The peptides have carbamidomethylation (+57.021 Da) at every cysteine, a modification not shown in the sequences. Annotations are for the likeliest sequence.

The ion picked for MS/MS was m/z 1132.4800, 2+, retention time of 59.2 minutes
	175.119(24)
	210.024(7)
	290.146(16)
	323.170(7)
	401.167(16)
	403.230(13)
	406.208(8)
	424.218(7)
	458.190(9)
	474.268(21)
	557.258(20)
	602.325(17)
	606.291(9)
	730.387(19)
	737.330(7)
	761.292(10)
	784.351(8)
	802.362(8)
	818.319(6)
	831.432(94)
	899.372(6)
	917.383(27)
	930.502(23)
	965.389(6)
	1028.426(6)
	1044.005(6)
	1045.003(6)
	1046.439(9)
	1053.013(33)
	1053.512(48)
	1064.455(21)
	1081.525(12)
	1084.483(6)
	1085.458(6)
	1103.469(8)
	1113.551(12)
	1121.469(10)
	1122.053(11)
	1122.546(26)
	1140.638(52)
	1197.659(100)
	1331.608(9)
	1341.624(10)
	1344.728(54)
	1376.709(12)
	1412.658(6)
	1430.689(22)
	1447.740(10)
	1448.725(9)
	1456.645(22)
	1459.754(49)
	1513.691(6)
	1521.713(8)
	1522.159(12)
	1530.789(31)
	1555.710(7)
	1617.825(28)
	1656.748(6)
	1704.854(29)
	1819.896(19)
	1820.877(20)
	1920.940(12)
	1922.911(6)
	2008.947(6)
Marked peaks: 606.291 is y6, 737.330 is y7 +M, 1084.483 is y10 +TM[Oxidation]V, 1341.624 is y13 +GSL, 1456.645 is y14 +D, 1555.710 is y15 +V, 1656.748 is y16 +T
Peptide call: GTDCSSTVDGSLTM[Oxidation]VMGGDMVK, 0.85; alternatively none of these, 0.15
Modifications: oxidation on M14
Elemental formula: C88H150N24O37S4
Precursor mass error: -1.0 ppm
Intensity explained: 6%
Cleavages seen: 7 of 21
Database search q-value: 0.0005
Protein match: Glyceraldehyde-3-phosphate dehydrogenase 2 (gap2, P80505)
Position in protein: 289-310

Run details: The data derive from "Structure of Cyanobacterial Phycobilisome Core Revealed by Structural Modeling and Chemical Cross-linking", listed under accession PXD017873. The sample was obtained from Synechocystis sp. PCC 6803 substr. GT-S. Experimental condition: treatment: BS3 chemical cross-linking. Digestion: trypsin. What were the spectra measured on? Q Exactive HF.